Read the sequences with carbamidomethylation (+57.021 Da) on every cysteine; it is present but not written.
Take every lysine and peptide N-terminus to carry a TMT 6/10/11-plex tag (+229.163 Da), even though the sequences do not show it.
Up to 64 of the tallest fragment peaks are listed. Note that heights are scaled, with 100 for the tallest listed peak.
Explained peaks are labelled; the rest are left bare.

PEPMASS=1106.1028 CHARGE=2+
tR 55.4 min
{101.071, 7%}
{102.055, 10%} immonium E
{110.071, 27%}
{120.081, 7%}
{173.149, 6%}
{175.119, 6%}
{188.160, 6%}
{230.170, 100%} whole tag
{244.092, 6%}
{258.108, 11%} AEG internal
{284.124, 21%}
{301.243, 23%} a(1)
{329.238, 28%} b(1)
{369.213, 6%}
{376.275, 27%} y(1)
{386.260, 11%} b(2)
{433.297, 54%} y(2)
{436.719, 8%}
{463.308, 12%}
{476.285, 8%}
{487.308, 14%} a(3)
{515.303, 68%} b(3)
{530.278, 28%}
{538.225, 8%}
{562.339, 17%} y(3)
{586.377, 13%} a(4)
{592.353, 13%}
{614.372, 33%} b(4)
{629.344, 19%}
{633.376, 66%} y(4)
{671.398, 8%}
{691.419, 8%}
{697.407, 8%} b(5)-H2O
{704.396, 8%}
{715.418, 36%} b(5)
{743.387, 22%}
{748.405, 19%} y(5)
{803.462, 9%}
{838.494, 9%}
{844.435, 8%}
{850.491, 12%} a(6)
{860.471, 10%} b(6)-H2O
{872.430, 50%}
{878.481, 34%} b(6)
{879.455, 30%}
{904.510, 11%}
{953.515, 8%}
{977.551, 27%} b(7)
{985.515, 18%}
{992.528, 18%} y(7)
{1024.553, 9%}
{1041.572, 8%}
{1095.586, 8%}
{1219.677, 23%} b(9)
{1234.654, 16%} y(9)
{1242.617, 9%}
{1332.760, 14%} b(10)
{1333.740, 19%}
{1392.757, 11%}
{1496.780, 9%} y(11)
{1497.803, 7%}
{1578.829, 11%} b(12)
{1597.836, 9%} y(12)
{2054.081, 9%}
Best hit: VGEVTYVELLMDAEGK
Posterior probability: 99%
Mods: only the fixed ones
Calculated monoisotopic mass: 2210.1910 Da
Intensity explained: 61%
Bond coverage: 14 of 15
Residues the ladder does not order: E8-L9

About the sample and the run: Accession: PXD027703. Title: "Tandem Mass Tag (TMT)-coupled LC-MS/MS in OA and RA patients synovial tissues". The sample under study is from Homo sapiens. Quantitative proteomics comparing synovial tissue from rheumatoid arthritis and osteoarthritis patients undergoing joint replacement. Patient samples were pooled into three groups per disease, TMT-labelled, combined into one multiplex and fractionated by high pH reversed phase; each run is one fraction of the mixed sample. Synovial tissue lysed in SDT buffer (SDS, Tris, DTT), trypsin digestion, TMT labelling, high pH reversed-phase fractionation into fractions, LC-MS/MS on Q Exactive. Recorded for this sample: run type: fraction series; material: synovial tissue; mixed groups: rheumatoid arthritis pools and osteoarthritis pools; extract: high pH reversed-phase peptide fraction. The peptides result from digestion with trypsin. Tandem mass spectra were obtained on Q Exactive by means of HCD fragmentation.